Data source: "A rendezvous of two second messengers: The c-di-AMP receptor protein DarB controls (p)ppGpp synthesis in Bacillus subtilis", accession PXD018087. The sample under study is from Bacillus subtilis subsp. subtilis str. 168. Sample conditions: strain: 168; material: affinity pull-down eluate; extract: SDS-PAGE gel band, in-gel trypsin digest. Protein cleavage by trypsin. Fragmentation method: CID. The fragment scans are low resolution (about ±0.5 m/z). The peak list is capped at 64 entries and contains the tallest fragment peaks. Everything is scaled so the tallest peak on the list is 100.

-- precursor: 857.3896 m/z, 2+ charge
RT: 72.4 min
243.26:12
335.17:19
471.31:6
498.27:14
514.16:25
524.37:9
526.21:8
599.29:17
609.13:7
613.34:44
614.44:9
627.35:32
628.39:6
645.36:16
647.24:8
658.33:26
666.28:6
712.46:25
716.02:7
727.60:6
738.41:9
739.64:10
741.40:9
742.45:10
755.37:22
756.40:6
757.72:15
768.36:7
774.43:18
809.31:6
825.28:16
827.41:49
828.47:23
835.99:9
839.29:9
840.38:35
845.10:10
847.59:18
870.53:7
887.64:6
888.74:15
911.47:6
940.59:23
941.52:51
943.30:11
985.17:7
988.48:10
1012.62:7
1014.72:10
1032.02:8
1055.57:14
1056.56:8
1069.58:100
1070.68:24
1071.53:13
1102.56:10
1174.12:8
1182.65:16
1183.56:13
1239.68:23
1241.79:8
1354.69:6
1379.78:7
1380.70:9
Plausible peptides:
1. ETDEGIEIDVDYSTK (confidence 0.99)
Mods: none; Error: +1.0 ppm; Share of listed intensity explained: 52%; Backbone bonds with an ion: 10 of 14; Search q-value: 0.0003; Species: Bacillus subtilis; Neutral mass: 1712.765 Da; Residues the ladder does not order: E1-T2, D3-E4, S13-K15
Marked peaks:
1069.58: y9
827.41: y7
613.34: y5
627.35: b6-H2O
514.16: b5-H2O
712.46: y6
1070.68: y9 isotope
1239.68: y11
828.47: y7 isotope
940.59: y8
335.17: y3
774.43: b7
1182.65: y10
645.36: b6
498.27: y4
1183.56: y10 isotope
742.45: y13^2+
614.44: y5 isotope
1379.78: b12
870.53: b8-NH3
887.64: b8
628.39: b6-H2O isotope
809.31: y7-H2O